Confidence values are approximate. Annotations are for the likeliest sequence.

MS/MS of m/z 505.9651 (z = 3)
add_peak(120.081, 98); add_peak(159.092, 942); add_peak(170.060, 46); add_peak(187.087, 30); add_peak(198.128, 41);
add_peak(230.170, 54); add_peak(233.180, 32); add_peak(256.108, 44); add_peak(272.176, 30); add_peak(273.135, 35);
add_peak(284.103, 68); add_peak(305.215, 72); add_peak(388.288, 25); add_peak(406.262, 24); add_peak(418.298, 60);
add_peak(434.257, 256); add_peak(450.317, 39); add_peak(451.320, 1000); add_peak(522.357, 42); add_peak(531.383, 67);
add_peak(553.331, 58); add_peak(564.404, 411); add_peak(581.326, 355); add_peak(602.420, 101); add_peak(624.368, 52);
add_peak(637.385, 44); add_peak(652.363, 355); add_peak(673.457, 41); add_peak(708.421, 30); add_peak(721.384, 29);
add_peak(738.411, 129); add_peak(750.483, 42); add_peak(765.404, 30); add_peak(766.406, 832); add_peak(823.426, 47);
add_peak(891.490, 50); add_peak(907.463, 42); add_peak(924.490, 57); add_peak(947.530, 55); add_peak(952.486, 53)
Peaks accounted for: {"120.081": "immonium F", "159.092": "immonium W", "305.215": "cleaved tag", "406.262": "a1", "434.257": "b1", "451.320": "y1", "553.331": "a2", "564.404": "y2", "581.326": "b2", "624.368": "a3", "652.363": "b3", "738.411": "a4", "750.483": "y3", "766.406": "b4", "924.490": "a5", "952.486": "b5"}
First choice: (tmtpro)-EFANWLK(tmtpro)
Certainty: 0.99
Mods: a TMTpro tag on the N-terminus and a TMTpro tag on K7 | Theoretical neutral mass: 1514.8742 Da | Explained intensity: 81% | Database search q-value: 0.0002 | Protein match: Urea transporter 1 (Slc14a1, P97689) | Taxon: Rattus norvegicus | Precursor neutral mass: 1514.873 Da

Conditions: Sample organism: Rattus norvegicus. Proteolytic enzyme: trypsin. The mass spectrometer used for acquisition was Q Exactive HF.